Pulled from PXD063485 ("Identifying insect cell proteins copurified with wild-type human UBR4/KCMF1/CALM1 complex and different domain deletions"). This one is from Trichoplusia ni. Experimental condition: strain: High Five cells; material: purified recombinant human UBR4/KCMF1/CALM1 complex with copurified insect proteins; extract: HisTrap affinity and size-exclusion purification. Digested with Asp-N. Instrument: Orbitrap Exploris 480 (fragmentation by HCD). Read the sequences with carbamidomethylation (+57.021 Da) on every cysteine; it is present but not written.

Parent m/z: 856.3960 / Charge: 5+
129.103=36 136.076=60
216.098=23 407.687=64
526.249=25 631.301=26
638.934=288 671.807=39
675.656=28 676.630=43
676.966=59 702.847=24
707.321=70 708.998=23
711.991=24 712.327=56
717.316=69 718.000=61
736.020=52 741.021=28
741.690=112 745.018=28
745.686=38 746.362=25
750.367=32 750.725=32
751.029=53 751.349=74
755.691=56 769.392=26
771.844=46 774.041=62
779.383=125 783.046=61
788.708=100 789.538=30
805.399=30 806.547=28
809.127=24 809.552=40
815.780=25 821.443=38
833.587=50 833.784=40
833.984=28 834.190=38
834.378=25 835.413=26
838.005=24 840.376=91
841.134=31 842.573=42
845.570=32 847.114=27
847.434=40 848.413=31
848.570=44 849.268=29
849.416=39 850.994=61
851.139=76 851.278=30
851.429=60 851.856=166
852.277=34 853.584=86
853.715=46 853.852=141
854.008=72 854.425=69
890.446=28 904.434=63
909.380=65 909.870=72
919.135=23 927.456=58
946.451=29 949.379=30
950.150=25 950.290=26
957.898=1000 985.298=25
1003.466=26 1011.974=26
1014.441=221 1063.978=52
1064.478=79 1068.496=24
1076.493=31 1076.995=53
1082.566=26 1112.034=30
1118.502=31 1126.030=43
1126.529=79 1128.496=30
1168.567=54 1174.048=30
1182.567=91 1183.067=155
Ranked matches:
* DSRTQEPIYSARCDKTNEVLPDCEAYEAQCSRLRC	probable
PTMs: only the fixed ones
Mass error: +10.3 ppm
Bonds covered: 15 of 34
Species: Trichoplusia ni
Observed mass: 4276.944 Da
Order not fixed by the main ion series: D1-E6, Y9-R12, C13-D14, T16-N17, Y26-C35
Peak annotations: 957.898 is y_15 2+, 638.934 is y_15 3+, 1014.441 is y_16 2+, 851.856 is y_13 2+, 1183.067 is b_20 2+ 13C, 788.708 is b_20 3+, 840.376 is b_14 2+, 1182.567 is b_20 2+, 1064.478 is y_17 2+ 13C, 1126.529 is b_19 2+ 13C, 707.321 is y_11 2+, 717.316 is b_6, 909.380 is y_14 2+, 407.687 is b_7 2+, 904.434 is b_15 2+, 718.000 is b_18 3+, 136.076 is imm Y, 676.966 is y_16 3+ 13C, 927.456 is b_8, 751.029 is b_19 3+, 1076.995 is b_18 2+ 13C, 1063.978 is y_17 2+, 771.844 is y_12 2+, 1126.030 is b_19 2+, 676.630 is y_16 3+, 671.807 is y_10 2+, 1076.493 is b_18 2+, 1128.496 is y_18 2+, 949.379 is y_15-NH3 2+, 1174.048 is b_20-NH3 2+, 1011.974 is b_17 2+, 1003.466 is b_17-NH3 2+, 834.378 is y_6-NH3, 702.847 is b_12 2+, 216.098 is int TN